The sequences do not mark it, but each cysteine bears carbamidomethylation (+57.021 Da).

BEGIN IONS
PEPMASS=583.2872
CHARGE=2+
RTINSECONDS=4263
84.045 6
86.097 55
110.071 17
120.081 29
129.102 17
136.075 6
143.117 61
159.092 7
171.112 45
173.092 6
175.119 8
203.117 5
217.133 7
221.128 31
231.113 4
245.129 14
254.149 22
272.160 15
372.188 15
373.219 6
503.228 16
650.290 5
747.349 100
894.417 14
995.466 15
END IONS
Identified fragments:
- 372.19: y4
- 503.23: y5 +M
- 650.29: y6 +F
- 747.35: y7 +P
- 894.42: y8 +F
- 995.47: y9 +T
- 171.11: b2 +VA
- 272.16: b3 +T
- 129.10: y1-H2O
- 254.15: b3-H2O
- 143.12: a2
- 173.09: internal AT
- 217.13: internal FP-CO
- 245.13: internal FP
- 120.08: imm. F
Candidate peptides:
- VATFPFMAN[Ammonia-loss]GK (moderate, 70%)
- something unlisted (very weak, 30%)
Observed mass: 1164.560 Da

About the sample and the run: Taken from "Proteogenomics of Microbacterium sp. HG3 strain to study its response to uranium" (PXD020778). The sample material stems from Microbacterium sp. The sample: strain: HG3. The proteins underwent trypsin digestion. Data were collected on Q Exactive HF.